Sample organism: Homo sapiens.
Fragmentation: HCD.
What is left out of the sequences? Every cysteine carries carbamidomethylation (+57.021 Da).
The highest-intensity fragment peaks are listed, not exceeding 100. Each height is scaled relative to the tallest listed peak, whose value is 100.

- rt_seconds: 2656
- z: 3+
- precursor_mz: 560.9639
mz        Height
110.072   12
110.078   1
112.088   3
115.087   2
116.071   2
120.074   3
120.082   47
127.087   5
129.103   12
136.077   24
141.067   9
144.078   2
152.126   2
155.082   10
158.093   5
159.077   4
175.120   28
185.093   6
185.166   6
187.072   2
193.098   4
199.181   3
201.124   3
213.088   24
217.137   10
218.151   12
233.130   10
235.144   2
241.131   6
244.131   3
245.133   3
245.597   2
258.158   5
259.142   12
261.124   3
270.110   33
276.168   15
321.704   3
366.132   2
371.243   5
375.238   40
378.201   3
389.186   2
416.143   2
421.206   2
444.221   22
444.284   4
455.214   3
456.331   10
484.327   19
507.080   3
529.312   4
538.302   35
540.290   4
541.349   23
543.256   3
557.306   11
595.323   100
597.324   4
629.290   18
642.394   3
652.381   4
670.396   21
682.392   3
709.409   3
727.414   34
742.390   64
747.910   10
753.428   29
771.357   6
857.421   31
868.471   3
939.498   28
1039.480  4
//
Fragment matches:
175.12 → y1
276.17 → y2
375.24 → y3
538.30 → y4
595.32 → y5
742.39 → y6
857.42 → y7
939.50 → b8
158.09 → y1-NH3
258.16 → y2-H2O
259.14 → y2-NH3
709.41 → b6-H2O
127.09 → internal GP-CO
155.08 → internal GP
185.09 → internal PD-CO
201.12 → internal VT
213.09 → internal PD
270.11 → internal GPD
112.09 → immonium R-NH3
120.08 → immonium F
136.08 → immonium Y
Candidates:
1. [Acetyl]-IKRVMGPDFGYVTR | 90%
Formula: C76H121N21O20S; Calculated monoisotopic mass: 1679.8817 Da; Precursor mass error: -7.1 ppm; Share of listed intensity explained: 58%; Bonds covered: 7 of 13; Taxon: Homo sapiens; Neutral mass: 1679.870 Da